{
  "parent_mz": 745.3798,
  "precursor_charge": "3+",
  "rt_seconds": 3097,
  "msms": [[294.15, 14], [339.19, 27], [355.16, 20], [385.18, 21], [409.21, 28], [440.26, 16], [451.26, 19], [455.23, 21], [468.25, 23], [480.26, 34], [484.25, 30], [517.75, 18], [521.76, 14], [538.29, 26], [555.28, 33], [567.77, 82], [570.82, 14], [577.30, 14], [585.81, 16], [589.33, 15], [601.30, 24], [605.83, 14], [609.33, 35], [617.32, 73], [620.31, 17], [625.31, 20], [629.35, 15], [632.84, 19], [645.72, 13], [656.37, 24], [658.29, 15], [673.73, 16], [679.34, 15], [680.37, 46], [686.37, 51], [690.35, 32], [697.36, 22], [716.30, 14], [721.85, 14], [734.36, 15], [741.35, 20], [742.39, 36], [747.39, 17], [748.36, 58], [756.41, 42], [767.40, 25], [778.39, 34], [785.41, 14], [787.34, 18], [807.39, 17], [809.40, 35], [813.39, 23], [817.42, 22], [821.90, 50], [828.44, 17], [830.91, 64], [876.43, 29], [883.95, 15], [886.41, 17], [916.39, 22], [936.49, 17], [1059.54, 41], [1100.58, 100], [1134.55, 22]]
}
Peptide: TVAAHHPGDFTPSVHASLDKF
Reliability: high
Other possibilities: none
Chemical formula: C101H148N28O30 | Precursor error: +11.6 ppm | Intensity explained: 30% | Bonds covered: 8 of 20
Marked peaks:
409.21: y3
480.26: b5
567.77: b11 2+
609.33: y5
617.32: b6
680.37: y6
809.40: y15 2+
813.39: b16 2+
817.42: y7
886.41: b9
1100.58: y10
1134.55: b11

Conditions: The sample is from Camelus dromedarius. Experimental condition: run type: fraction series; material: supraoptic nucleus; setting: winter; extract: aqueous 2,5-dihydroxybenzoic acid extract, C18 HPLC fraction. The peptides under study were measured in the absence of a protease digestion step. The peptides were measured on impact HD.